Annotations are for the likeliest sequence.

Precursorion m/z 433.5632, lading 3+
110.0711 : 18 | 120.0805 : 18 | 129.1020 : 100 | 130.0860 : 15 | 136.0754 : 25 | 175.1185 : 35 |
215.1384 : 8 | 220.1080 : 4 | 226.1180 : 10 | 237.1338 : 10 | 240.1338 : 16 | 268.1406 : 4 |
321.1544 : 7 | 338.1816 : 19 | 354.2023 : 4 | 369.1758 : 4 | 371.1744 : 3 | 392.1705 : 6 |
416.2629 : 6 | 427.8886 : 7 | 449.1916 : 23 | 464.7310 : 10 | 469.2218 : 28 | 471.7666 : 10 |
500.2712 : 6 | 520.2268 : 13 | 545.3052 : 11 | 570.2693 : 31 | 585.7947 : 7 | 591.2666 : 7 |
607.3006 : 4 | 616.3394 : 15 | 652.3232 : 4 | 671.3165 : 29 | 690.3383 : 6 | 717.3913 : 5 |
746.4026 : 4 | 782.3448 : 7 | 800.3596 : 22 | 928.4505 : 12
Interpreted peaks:
- 175.12: y1 +R
- 338.18: y2 +Y
- 469.22: y3 +M
- 570.27: y4 +T
- 671.32: y5 +T
- 800.36: y6 +E
- 928.45: y7 +K
- 464.73: y7^2
- 585.79: y9^2 +LE
- 321.15: y2-17
- 782.34: y6-18
- 392.17: y6-17^2
- 354.20: b3-17
- 427.89: precursor-17^3
- 500.27: internal-LEKE
- 136.08: Imm-Y
Proposed peptides:
#1 KLEKETTMYR [0.99]
Elemental formula: C56H95N15O18S; Calculated monoisotopic mass: 1297.6700 Da; Precursor error: -1.7 ppm; Matched intensity: 44%; Cleavages seen: 8 of 9; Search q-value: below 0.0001; Source protein: Alpha-taxilin (TXLNA, P40222); Location: 424-433; Protein's organism: Homo sapiens; Order not fixed by the main ion series: L2-E3

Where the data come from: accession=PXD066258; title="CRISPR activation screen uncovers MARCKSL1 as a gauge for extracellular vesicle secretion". Species sampled: Homo sapiens. Peptides were produced with trypsin as the protease. Tandem mass spectra were obtained by HCD.